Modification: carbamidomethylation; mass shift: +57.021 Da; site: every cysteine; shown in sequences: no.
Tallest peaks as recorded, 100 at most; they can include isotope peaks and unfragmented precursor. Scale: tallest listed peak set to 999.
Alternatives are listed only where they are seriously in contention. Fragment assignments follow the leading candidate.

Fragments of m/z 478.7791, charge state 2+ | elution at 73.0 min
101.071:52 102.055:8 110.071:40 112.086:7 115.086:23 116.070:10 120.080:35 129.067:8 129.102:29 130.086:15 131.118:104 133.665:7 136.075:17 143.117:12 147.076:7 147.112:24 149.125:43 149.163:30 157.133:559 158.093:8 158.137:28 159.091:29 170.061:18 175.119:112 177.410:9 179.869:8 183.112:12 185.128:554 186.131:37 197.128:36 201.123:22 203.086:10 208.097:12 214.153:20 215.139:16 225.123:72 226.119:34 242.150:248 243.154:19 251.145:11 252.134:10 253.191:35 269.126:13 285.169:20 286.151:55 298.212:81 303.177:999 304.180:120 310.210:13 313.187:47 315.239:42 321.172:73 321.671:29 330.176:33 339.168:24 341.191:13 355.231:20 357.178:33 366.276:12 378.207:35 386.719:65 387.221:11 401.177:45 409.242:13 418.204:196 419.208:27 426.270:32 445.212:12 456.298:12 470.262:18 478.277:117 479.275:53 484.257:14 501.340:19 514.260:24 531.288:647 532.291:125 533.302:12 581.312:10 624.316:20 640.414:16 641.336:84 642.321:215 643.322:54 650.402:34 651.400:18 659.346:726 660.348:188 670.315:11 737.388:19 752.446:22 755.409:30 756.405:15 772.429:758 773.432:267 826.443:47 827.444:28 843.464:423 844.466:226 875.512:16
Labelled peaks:
| m/z | ion |
|---|---|
| 101.071 | imm. Q |
| 112.086 | imm. R-NH3 |
| 157.133 | a2 |
| 158.093 | y1-NH3 |
| 158.137 | a2 isotope |
| 175.119 | y1 |
| 185.128 | b2 |
| 186.131 | b2 isotope |
| 214.153 | internal LQ-CO |
| 242.150 | internal LQ |
| 243.154 | internal LQ isotope |
| 285.169 | y2-H2O |
| 286.151 | y2-NH3 |
| 298.212 | b3 |
| 303.177 | y2 |
| 304.180 | y2 isotope |
| 313.187 | internal ALQ |
| 321.172 | y5-H2O++ |
| 321.671 | y5-H2O++ isotope |
| 330.176 | y5++ |
| 355.231 | internal LQL |
| 357.178 | internal QLD |
| 378.207 | y6-NH3++ |
| 386.719 | y6++ |
| 387.221 | y6++ isotope |
| 401.177 | y3-NH3 |
| 409.242 | b4-NH3 |
| 418.204 | y3 |
| 419.208 | y3 isotope |
| 426.270 | b4 |
| 470.262 | precursor-NH3++ |
| 514.260 | y4-NH3 |
| 531.288 | y4 |
| 532.291 | y4 isotope |
| 641.336 | y5-H2O |
| 642.321 | y5-NH3 |
| 643.322 | y5-NH3 isotope |
| 659.346 | y5 |
| 660.348 | y5 isotope |
| 755.409 | y6-NH3 |
| 772.429 | y6 |
| 773.432 | y6 isotope |
| 826.443 | y7-NH3 |
| 827.444 | y7-NH3 isotope |
| 843.464 | y7 |
| 844.466 | y7 isotope |
Hits:
#1 LALQLDQR 99%
Elemental formula: C41H73N13O13
Precursor mass error: -1.5 ppm
Explained intensity: 85%
Taxon: Homo sapiens

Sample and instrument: The sample analysed here came from Homo sapiens. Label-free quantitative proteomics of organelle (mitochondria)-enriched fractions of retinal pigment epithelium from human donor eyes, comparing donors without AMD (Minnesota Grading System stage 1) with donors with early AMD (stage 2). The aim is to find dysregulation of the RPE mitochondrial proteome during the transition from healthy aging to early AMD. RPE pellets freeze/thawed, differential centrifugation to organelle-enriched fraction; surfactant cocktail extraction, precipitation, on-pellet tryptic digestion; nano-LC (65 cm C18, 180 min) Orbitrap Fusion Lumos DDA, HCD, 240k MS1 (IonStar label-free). Recorded for this sample: material: retinal pigment epithelium, organelle-enriched fraction; clinical group: no AMD (Minnesota Grading System stage 1). Peptides were generated by digestion with trypsin. Spectrometer: Orbitrap Fusion Lumos.